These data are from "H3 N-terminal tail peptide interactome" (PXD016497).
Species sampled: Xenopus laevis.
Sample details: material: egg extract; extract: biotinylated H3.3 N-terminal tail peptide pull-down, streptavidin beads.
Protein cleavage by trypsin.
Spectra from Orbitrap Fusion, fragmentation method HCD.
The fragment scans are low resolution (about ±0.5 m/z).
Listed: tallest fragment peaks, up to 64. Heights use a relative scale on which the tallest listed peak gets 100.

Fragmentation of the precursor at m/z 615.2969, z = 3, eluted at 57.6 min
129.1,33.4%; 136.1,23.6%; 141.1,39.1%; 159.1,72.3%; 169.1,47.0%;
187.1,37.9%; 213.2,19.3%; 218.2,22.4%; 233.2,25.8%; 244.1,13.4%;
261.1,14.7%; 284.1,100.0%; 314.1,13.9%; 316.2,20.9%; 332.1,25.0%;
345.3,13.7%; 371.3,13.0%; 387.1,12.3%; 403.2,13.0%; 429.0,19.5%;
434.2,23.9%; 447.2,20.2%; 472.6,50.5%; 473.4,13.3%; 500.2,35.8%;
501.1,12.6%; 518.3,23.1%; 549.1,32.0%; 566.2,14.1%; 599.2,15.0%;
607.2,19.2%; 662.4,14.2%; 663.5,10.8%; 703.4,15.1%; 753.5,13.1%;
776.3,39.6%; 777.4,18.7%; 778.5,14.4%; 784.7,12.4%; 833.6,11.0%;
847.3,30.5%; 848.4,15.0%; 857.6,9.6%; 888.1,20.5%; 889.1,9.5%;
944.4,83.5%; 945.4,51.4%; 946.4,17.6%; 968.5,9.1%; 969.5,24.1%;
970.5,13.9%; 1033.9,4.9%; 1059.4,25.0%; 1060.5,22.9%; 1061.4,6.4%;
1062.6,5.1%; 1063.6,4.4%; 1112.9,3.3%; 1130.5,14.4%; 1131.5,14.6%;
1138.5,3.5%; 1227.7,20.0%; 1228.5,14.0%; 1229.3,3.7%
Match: SVEMAVPADPANLDSEAK
Confidence: confident
Could also be: none
Calculated mass: 1842.8669 Da; Precursor error: +1.0 ppm; Explained intensity: 56%; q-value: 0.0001; Protein: acetyl-CoA carboxylase (LOC108715603, A0A1L8HZX3); Position in protein: 2071-2088; Observed mass: 1842.869 Da; Order not shown by the fragments: S1-V2, S15-E16, A17-K18
Peak annotations: 129.1 y1-H2O, 159.1 a2, 169.1 b2-H2O, 187.1 b2, 218.2 y2, 316.2 b3, 434.2 y4, 447.2 b4, 472.6 y9^2, 500.2 b5-H2O, 501.1 b5-H2O 13C, 518.3 b5, 549.1 y5, 566.2 y11^2, 599.2 b6-H2O, 662.4 y6, 776.3 y7, 777.4 y7 13C, 847.3 y8, 848.4 y8 13C, 944.4 y9, 945.4 y9 13C, 1059.4 y10, 1130.5 y11, 1227.7 y12, 1228.5 y12 13C